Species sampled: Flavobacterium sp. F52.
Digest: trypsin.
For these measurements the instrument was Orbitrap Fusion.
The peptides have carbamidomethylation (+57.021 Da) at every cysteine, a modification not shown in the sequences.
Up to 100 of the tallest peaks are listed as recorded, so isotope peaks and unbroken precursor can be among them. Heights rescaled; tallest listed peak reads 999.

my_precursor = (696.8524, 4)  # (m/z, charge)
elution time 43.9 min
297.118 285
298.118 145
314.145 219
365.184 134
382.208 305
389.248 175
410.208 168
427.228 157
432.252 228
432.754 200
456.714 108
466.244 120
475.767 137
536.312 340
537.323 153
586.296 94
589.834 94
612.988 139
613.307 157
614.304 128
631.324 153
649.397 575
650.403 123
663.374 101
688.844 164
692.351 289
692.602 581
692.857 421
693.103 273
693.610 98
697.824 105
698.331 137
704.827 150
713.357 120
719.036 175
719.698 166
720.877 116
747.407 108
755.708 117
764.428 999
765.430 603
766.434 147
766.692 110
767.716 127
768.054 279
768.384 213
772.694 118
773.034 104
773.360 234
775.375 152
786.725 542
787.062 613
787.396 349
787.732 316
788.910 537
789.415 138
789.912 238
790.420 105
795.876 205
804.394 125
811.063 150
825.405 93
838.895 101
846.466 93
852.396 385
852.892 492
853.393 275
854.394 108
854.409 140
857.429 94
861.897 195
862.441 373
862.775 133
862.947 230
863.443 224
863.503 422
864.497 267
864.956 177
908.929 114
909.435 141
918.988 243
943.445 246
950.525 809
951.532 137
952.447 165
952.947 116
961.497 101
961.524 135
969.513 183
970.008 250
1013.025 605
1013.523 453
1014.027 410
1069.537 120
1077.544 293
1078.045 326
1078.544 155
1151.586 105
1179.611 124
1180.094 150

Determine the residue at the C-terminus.
The residue is lysine (K).

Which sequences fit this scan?
QANIGFESTLFHDFNLSVDLFNKK
How sure: confident

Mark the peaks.
y3 = 389.248; y4 = 536.312; y5 = 649.397; y6 = 764.428; y7 = 863.503; y7(2+) = 432.252; y8 = 950.525; y8(2+) = 475.767; y13(2+) = 788.910; y14(2+) = 862.441; y15(2+) = 918.988; y15(3+) = 612.988; y16(2+) = 969.513; y17(2+) = 1013.025; y18(2+) = 1077.544; y19(3+) = 767.716; y20(2+) = 1179.611; y20(3+) = 786.725; b3 = 314.145; b4 = 427.228; b6 = 631.324; b14(2+) = 804.394; y6-NH3 = 747.407; y7-NH3 = 846.466; b3-NH3 = 297.118; b4-NH3 = 410.208; b5-H2O = 466.244; b6-H2O = 613.307; b14-NH3(2+) = 795.876; b15-H2O(2+) = 852.396; b15-NH3(2+) = 852.892; b16-H2O(2+) = 908.929; b16-NH3(2+) = 909.435; b17-H2O(2+) = 952.447; precursor-H2O(4+) = 692.351; precursor-NH3(4+) = 692.602; y7(2+)+i = 432.754; b6-H2O+i = 614.304; y5+i = 650.403; precursor-NH3(4+)+i = 692.857; precursor-NH3(4+)+2i = 693.103; y6+i = 765.430; y6+2i = 766.434; y19(3+)+i = 768.054; y19(3+)+2i = 768.384; y20(3+)+i = 787.062; y20(3+)+2i = 787.396; y20(3+)+3i = 787.732; y13(2+)+i = 789.415; y13(2+)+2i = 789.912; y13(2+)+3i = 790.420; b15-NH3(2+)+i = 853.393; y14(2+)+i = 862.947; y14(2+)+2i = 863.443; y8+i = 951.532; b17-H2O(2+)+i = 952.947; y16(2+)+i = 970.008; y17(2+)+i = 1013.523; y17(2+)+2i = 1014.027; y18(2+)+i = 1078.045; y18(2+)+2i = 1078.544

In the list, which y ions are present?
y3, y4, y5, y6, y7, y8, y13, y14, y15, y16, y17, y18, y19 and y20.